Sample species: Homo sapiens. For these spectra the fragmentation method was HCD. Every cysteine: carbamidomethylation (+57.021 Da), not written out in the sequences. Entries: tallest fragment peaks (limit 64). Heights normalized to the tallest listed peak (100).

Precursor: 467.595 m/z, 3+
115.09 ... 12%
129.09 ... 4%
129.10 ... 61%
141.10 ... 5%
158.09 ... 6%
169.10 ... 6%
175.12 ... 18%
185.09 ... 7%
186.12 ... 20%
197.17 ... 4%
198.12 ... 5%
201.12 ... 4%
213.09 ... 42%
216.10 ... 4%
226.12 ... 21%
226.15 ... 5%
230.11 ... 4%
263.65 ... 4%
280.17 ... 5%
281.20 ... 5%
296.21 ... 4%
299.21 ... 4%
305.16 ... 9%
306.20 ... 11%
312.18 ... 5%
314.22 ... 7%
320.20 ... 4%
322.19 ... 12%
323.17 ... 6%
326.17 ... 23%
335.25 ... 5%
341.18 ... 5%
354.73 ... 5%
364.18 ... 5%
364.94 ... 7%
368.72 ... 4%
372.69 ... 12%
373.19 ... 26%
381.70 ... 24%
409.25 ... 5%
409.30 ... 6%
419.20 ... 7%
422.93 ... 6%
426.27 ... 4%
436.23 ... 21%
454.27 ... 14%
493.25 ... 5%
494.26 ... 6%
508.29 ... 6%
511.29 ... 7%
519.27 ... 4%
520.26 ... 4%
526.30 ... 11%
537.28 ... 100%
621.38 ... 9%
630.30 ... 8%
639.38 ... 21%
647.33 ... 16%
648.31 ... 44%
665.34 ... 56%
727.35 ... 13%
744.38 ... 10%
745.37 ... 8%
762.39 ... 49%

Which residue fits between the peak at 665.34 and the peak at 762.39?
The step is 97.05; proline (P) has residue mass 97.05 and matches it.

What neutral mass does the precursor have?
The calculation (m/z − 1.00728) × 3 returns 1399.763 Da.

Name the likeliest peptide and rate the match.
#1 GKKPDLPQTNFR - 0.99

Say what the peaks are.
175.12 -> y1, 322.19 -> y2, 436.23 -> y3, 537.28 -> y4, 665.34 -> y5, 762.39 -> y6, 381.70 -> y6++, 186.12 -> b2, 314.22 -> b3, 526.30 -> b5, 263.65 -> b5++, 639.38 -> b6, 320.20 -> b6++, 368.72 -> b7++, 158.09 -> y1-NH3, 305.16 -> y2-NH3, 419.20 -> y3-NH3, 519.27 -> y4-H2O, 520.26 -> y4-NH3, 647.33 -> y5-H2O, 648.31 -> y5-NH3, 744.38 -> y6-H2O, 745.37 -> y6-NH3, 372.69 -> y6-H2O++, 373.19 -> y6-NH3++, 169.10 -> b2-NH3, 296.21 -> b3-H2O, 508.29 -> b5-H2O, 621.38 -> b6-H2O, 185.09 -> internal-PD-CO, 198.12 -> internal-PQ-CO, 213.09 -> internal-PD, 216.10 -> internal-TN, 226.12 -> internal-PQ, 226.15 -> internal-KP, 230.11 -> internal-QT, 326.17 -> internal-PDL, 341.18 -> internal-KPD, 454.27 -> internal-KPDL

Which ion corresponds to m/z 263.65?
m/z 263.65 is identified as b5++, representing the first 5 residues (GKKPD), charge 2+.

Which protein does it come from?
RING-type E3 ubiquitin-protein ligase PPIL2 (PPIL2, Q13356), residues 24 to 35.

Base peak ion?
m/z 537.28 is assigned as y4, that is, the last 4 residues (TNFR), charge 1+.

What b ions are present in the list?
b2, b3, b5, b6 and b7.